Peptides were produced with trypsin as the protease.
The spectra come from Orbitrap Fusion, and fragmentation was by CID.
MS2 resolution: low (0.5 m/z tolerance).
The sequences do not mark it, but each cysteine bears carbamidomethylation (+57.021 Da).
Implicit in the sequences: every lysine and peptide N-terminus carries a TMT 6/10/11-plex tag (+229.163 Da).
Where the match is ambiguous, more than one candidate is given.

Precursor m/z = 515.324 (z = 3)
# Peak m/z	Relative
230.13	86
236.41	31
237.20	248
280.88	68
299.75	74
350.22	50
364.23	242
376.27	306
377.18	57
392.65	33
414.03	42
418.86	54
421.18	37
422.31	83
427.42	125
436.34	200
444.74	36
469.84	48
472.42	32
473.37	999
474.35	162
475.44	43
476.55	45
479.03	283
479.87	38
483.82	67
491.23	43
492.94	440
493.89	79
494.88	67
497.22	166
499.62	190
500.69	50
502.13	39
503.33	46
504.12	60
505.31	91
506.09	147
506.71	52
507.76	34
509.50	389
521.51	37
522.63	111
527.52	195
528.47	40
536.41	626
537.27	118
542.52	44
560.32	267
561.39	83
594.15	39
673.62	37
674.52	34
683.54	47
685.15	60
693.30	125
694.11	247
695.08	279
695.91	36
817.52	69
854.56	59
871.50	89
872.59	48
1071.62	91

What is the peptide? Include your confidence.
{"RVIEGSLSPK": "very strong, 99%"}

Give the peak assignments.
237.20 is y2(2+); 299.75 is b3(2+); 364.23 is b4(2+); 376.27 is y1; 377.18 is y1+i; 392.65 is b5(2+); 427.42 is b6-H2O(2+); 436.34 is b6(2+); 473.37 is y2; 474.35 is y2+i; 492.94 is b7(2+); 509.50 is precursor-H2O(3+); 527.52 is b8-H2O(2+); 536.41 is b8(2+); 560.32 is y3; 561.39 is y3+i; 817.52 is y6; 871.50 is b6; 872.59 is b6+i; 1071.62 is b8

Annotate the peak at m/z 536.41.
At m/z 536.41: b8(2+), corresponding to the first 8 residues (RVIEGSLS), charge 2+.

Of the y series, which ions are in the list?
y1, y2, y3 and y6.

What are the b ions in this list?
b3, b4, b5, b6, b7 and b8.